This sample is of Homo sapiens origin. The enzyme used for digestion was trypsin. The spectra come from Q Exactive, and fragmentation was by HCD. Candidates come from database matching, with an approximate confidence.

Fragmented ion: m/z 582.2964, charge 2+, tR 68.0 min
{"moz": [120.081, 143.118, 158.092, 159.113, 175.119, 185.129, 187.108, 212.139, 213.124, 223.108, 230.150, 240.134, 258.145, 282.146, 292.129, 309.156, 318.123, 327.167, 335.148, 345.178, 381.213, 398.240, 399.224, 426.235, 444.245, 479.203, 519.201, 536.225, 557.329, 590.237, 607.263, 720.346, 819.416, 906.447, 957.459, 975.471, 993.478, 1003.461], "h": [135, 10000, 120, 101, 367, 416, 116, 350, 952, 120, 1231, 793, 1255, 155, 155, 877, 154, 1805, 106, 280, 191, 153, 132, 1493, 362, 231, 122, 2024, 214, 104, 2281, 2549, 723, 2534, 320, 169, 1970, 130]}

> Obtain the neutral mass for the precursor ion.
The neutral mass is 1162.578 Da, from (m/z − 1.00728) × 2.

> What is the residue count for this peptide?
Residues: 11.

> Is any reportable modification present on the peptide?
Yes. What should be reported: carbamidomethylation on the N-terminus and carbamidomethylation on C10.

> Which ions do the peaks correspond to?
a1 143.12
y7 720.35
y9 906.45
y6 607.26
y5 536.23
y10 993.48
b3-18 327.17
b4-18 426.24
b2 258.15
a2 230.15
b2-18 240.13
y8 819.42
int LA 185.13
y1 175.12
b4 444.25
b3 345.18
y4 479.20
b5 557.33
y10-18 975.47
y2-17 318.12
y5-17 519.20
y1-17 158.09
int SV 187.11
y2 335.15
y6-17 590.24
int SV-28 159.11

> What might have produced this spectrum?
[Carbamidomethyl]-ISSVLAGGSC[Carbamidomethyl]R
ID confidence: 0.85

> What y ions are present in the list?
y1, y2, y4, y5, y6, y7, y8, y9 and y10.